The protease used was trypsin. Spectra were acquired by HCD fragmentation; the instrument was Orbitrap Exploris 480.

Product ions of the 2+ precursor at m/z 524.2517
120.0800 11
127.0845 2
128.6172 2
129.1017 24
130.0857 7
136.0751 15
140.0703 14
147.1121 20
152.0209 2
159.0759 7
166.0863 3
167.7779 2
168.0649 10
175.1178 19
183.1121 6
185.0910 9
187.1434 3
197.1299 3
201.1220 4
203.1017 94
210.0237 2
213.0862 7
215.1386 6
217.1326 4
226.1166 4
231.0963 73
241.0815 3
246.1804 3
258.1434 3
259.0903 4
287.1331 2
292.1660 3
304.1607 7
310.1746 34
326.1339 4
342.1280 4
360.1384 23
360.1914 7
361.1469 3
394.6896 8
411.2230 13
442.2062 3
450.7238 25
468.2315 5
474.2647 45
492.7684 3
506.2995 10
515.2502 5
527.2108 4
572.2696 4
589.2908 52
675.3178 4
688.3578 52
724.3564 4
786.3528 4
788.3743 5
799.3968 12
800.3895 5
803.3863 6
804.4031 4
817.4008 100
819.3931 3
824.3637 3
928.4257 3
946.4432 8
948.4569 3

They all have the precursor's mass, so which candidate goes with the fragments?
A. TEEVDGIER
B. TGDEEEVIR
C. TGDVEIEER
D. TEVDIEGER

Answer A: TEEVDGIER. Matches among the b and y ions: 9 for A, 3 for B, 5 for C and 5 for D.

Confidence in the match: 99%
Peak identities: {"175.1178": "y1+", "203.1017": "a2+", "213.0862": "b2-H2O+", "231.0963": "b2+", "241.0815": "int(EE-H2O)", "259.0903": "int(EE)", "287.1331": "y2-NH3+", "304.1607": "y2+", "342.1280": "b3-H2O+", "360.1384": "b3+", "474.2647": "y4+", "572.2696": "y5-NH3+", "589.2908": "y5+", "688.3578": "y6+", "799.3968": "y7-H2O+", "817.4008": "y7+", "928.4257": "y8-H2O+", "946.4432": "y8+"}